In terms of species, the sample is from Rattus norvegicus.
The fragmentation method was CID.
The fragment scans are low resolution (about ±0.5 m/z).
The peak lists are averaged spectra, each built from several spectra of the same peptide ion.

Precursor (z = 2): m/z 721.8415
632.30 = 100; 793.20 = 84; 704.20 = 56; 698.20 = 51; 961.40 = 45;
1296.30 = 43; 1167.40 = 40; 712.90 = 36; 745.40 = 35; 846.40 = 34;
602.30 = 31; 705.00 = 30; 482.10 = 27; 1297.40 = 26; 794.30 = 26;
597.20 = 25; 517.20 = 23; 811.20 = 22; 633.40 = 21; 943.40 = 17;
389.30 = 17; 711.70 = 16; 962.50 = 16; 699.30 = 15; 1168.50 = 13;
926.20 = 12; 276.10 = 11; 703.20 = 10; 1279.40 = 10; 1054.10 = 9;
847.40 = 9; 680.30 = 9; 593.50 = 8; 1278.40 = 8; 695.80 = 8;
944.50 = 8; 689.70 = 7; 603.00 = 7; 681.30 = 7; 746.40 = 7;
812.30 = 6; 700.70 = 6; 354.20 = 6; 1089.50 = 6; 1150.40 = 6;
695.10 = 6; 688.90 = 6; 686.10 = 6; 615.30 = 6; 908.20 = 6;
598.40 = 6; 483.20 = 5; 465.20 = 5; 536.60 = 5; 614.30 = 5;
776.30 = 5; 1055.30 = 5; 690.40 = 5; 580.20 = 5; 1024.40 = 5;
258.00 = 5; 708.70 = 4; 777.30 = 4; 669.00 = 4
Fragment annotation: 258.00 (y_2-H2O), 276.10 (y_2), 354.20 (b_3), 389.30 (y_3), 465.20 (b_4-NH3), 482.10 (b_4), 483.20 (b_4 isotope), 517.20 (y_4), 580.20 (b_5-NH3), 597.20 (b_5), 602.30 (y_10++), 614.30 (y_5-H2O), 615.30 (y_5-NH3), 632.30 (y_5), 633.40 (y_5 isotope), 680.30 (b_6-H2O), 698.20 (b_6), 699.30 (b_6 isotope), 712.90 (precursor-H2O++), 745.40 (y_6), 746.40 (y_6 isotope), 793.20 (b_7-H2O), 811.20 (b_7), 812.30 (b_7 isotope), 846.40 (y_7), 847.40 (y_7 isotope), 926.20 (b_8), 943.40 (y_8-H2O), 944.50 (y_8-H2O isotope), 961.40 (y_8), 962.50 (y_8 isotope), 1089.50 (y_9), 1150.40 (b_10-NH3), 1167.40 (b_10), 1168.50 (b_10 isotope), 1278.40 (b_11-H2O), 1279.40 (b_11-NH3)
Match: Q[Gln->pyro-Glu]QNQDTLDQLEK
Match probability: 0.99
Modified residues: cyclisation to pyroglutamate on Q1 | Formula: C59H95N17O25 | Calculated mass: 1441.6685 Da | Share of listed intensity explained: 71% | Order not shown by the fragments: Q1-Q2, E11-K12